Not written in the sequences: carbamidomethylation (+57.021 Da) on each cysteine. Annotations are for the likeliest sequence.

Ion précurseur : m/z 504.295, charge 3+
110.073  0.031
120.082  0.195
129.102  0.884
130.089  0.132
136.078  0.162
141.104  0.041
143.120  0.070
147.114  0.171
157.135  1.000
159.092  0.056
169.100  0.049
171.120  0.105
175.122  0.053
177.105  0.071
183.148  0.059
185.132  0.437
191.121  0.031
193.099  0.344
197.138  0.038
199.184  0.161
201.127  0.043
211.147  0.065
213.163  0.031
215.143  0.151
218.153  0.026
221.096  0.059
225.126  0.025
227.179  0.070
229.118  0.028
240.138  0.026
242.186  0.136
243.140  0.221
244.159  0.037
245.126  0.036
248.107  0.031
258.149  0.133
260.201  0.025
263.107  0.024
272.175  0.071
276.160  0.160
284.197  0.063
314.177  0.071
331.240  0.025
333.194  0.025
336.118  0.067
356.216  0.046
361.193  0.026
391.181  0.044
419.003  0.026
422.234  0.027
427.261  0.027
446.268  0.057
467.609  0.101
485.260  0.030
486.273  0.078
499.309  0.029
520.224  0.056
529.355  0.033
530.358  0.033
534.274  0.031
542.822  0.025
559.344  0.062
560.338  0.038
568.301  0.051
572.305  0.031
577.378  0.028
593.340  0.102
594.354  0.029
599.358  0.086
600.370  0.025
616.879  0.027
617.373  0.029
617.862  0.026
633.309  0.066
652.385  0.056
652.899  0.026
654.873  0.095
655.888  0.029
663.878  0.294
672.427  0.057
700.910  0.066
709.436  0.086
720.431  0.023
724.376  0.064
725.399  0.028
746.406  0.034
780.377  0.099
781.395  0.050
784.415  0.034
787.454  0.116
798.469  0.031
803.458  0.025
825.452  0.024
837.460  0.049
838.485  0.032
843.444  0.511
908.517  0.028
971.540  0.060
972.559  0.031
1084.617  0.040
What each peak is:
147.114: y1+ +K
276.160: y2+ +E
391.181: y3+ +D
520.224: y4+ +E
633.309: y5+ +L
746.406: y6+ +L
843.444: y7+ +P
422.234: y7++
971.540: y8+ +K
486.273: y8++
1084.617: y9+ +L
542.822: y9++
599.358: y10++ +L
663.878: y11++ +E
720.431: y12++ +L
314.177: b3+ +ALE
427.261: b4+ +L
129.102: y1-H2O+
130.089: y1-NH3+
258.149: y2-H2O+
654.873: y11-H2O++
157.135: a2+
356.216: internal LEL
568.301: internal PLLED
Likeliest peptide: ALELLKPLLEDEK (confidence 99%)
Modifications: none
Elemental formula: C69H119N15O22
Explained intensity: 46%
Backbone bonds with an ion: 12 of 12
Observed mass: 1509.863 Da
Probably mixed in: GYDILDLAK (2+, m/z 504.27): b3+ 336.118, y5+ 559.344, y6+ 672.427, y7+ 787.454

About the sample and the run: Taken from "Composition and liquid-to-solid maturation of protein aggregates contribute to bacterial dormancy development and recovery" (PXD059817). Origin (species): Escherichia coli. Recorded for this sample: material: cells; extract: insoluble protein aggregates (detergent-washed pellet). Digest: trypsin. Spectra were acquired on Q Exactive HF.